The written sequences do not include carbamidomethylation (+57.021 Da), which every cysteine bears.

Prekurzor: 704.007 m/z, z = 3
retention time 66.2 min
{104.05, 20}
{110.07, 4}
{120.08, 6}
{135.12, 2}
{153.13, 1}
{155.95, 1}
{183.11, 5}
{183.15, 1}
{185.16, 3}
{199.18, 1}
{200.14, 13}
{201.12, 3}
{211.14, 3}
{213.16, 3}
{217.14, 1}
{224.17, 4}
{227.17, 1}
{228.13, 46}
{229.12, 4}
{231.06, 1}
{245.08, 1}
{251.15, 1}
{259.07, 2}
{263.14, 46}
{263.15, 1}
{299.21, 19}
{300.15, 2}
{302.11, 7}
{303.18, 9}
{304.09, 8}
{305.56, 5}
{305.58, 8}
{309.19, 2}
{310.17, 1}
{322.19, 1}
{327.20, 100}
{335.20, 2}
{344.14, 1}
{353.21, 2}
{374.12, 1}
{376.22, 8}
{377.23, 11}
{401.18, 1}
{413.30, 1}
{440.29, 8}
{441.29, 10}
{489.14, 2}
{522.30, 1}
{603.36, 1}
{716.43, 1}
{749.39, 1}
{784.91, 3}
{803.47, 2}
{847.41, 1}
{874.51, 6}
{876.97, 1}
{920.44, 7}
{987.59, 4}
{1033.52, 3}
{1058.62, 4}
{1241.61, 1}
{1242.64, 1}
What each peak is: y1 = 153.13; y2 = 224.17; y3 = 353.21; y6 = 716.43; y7 = 803.47; y8 = 874.51; y9 = 987.59; y10 = 1058.62; y11^2 = 603.36; y15^2 = 847.41; b3 = 304.09; y1-H2O = 135.12; y3-H2O = 335.20; imm(M) = 104.05; imm(H) = 110.07; imm(F) = 120.08
Suggested sequence: DGMLDDEEFALASHLIEAK[Label:13C(6)] 99%
Theoretical neutral mass: 2109.0032 Da; Backbone bonds with an ion: 11 of 18; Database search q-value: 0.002; Protein match: EH domain-containing protein 2 (Ehd2, Q8BH64); Position in protein: 498-516; Residues whose order the peaks leave open: D1-M3, D5-E8, H14-I16

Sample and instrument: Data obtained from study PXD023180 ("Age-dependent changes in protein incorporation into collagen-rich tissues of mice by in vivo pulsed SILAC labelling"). Sample species: Mus musculus. The sample: treatment: pulsed SILAC heavy lysine diet. For digestion, trypsin was used. The spectra were recorded with HCD fragmentation.